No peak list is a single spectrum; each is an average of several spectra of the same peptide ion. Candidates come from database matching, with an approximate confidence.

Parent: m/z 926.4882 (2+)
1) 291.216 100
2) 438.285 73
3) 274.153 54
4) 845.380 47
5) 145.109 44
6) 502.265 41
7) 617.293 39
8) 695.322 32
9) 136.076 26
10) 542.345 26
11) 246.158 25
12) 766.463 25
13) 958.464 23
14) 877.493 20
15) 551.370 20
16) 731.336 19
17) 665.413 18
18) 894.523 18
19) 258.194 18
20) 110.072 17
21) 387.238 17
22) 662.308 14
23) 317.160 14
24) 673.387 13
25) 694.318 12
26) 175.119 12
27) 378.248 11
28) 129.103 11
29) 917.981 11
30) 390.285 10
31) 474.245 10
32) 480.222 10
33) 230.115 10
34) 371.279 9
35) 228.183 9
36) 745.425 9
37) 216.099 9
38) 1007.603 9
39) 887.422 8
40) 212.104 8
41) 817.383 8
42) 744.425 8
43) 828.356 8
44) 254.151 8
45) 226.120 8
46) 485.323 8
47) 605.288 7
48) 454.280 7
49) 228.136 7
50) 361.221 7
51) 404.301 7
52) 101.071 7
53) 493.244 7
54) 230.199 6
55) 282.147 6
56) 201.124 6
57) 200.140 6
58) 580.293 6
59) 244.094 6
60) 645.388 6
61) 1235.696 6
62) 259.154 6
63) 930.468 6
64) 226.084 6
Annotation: Imm-Q 101.071; tag ion 145.109; int(NI-CO) 200.140; int(QT-H2O) 212.104; int(TN) 216.099; int(NI) 228.136; int(QT) 230.115; a1 246.158; b1 274.153; y1 291.216; b2 387.238; y2 438.285; b3 502.265; y3 551.370; b4 617.293; y4 665.413; b5 731.336; y5 766.463; a6 817.383; b6-NH3 828.356; b6 845.380; y6-NH3 877.493; y6 894.523; p-NH3++ 917.981; a7 930.468; b7 958.464; y7 1007.603; y9 1235.696
Candidate: (itraq4)-EIDDNNIQTNIFK(itraq4), 99%
Formula: C75[13C]6H130N20[15N]2O27 | Calculated monoisotopic mass: 1850.9618 Da | Matched intensity: 64% | Cleavages seen: 12 of 12 | Residues whose order the peaks leave open: none

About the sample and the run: Organism(s): Plasmodium falciparum. Note that fragmentation was by HCD.